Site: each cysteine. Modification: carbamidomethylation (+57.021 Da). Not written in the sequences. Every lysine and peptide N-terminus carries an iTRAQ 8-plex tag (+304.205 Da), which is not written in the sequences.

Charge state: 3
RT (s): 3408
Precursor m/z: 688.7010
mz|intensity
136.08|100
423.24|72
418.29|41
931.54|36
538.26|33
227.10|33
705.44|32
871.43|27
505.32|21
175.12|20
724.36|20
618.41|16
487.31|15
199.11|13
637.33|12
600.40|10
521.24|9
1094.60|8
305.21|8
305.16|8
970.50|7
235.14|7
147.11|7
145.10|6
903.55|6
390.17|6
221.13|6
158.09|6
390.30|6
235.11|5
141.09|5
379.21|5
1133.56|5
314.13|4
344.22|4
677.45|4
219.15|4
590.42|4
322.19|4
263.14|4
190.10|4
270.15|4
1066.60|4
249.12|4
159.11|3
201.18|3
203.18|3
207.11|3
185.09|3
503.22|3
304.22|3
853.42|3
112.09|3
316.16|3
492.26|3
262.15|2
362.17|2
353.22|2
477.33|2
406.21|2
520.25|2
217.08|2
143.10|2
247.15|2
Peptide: ISLSPEYVFSVN(+0.98)TFR
ID confidence: 99%
Alternatives: none close
Calculated mass: 2063.0882 Da
Precursor error: -3.4 ppm
Share of listed intensity explained: 89%
Bonds covered: 13 of 14
Observed mass: 2063.081 Da
Order not fixed by the main ion series: P5-E6
Assigned peaks:
y1: 175.12
y2: 322.19
y3: 423.24
y4: 538.26
y5: 637.33
y6: 724.36
y7: 871.43
y8: 970.50
y9: 1133.56
b1: 418.29
b2: 505.32
b3: 618.41
b4: 705.44
b6: 931.54
b7: 1094.60
y1-NH3: 158.09
y2-NH3: 305.16
y3-NH3: 406.21
y4-H2O: 520.25
y4-NH3: 521.24
y7-H2O: 853.42
b2-H2O: 487.31
b3-H2O: 600.40
a1: 390.30
a2: 477.33
a3: 590.42
a4: 677.45
a6: 903.55
SP internal: 185.09
PE-CO internal: 199.11
FS-CO internal: 207.11
N(+0.98)T internal: 217.08
VF-CO internal: 219.15
TF-CO internal: 221.13
PE internal: 227.10
FS internal: 235.11
YV-CO internal: 235.14
VF internal: 247.15
TF internal: 249.12
YV internal: 263.14
SPE internal: 314.13
PEY internal: 390.17
immonium R-NH3: 112.09
immonium Y: 136.08

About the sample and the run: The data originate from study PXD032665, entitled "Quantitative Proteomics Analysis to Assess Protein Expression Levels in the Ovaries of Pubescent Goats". Species: Capra hircus. Conditions of this sample: strain: Anhui white goat; material: ovary; itraq mix: prepubertal and pubertal ovaries. Cleavage enzyme: trypsin. MS used: Q Exactive HF.